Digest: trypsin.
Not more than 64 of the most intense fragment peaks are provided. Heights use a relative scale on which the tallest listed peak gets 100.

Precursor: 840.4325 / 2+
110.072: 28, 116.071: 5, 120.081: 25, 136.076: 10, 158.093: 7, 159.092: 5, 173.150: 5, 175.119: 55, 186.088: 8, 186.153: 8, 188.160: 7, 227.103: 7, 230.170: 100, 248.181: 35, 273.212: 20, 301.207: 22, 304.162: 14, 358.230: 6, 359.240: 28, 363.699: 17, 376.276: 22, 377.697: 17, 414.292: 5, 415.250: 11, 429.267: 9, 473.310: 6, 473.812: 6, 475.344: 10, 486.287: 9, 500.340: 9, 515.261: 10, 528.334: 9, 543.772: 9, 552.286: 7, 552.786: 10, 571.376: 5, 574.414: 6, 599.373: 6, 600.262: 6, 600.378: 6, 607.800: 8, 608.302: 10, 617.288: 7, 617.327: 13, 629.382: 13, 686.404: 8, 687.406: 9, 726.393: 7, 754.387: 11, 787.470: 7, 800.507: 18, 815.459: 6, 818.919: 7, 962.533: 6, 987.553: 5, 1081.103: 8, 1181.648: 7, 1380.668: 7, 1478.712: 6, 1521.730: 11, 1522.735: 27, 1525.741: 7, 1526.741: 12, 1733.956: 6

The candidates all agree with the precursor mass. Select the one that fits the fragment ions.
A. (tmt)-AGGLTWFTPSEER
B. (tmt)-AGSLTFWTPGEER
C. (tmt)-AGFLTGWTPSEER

Which one? A, (tmt)-AGGLTWFTPSEER. The counts of b and y ions that match are 10 for A, 4 for B and 6 for C.

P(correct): 99%
Peak identities:
| m/z | ion |
|---|---|
| 120.081 | imm. F |
| 158.093 | y1-NH3 |
| 159.092 | imm. W |
| 175.119 | y1 |
| 230.170 | whole tag |
| 273.212 | a1 |
| 301.207 | b1 |
| 304.162 | y2 |
| 358.230 | b2 |
| 415.250 | b3 |
| 500.340 | a4 |
| 528.334 | b4 |
| 600.262 | y5-NH3 |
| 617.288 | y5 |
| 629.382 | b5 |
| 787.470 | a6 |
| 815.459 | b6 |
| 962.533 | b7 |
Likely interfering peptide: (tmt)-AQGLSVGGSLVEEDK(tmt)LDLAR, charge 3, m/z 839.14; its peaks: y3 359.240, b2 429.267, b3 486.287, b4 599.373, b5 686.404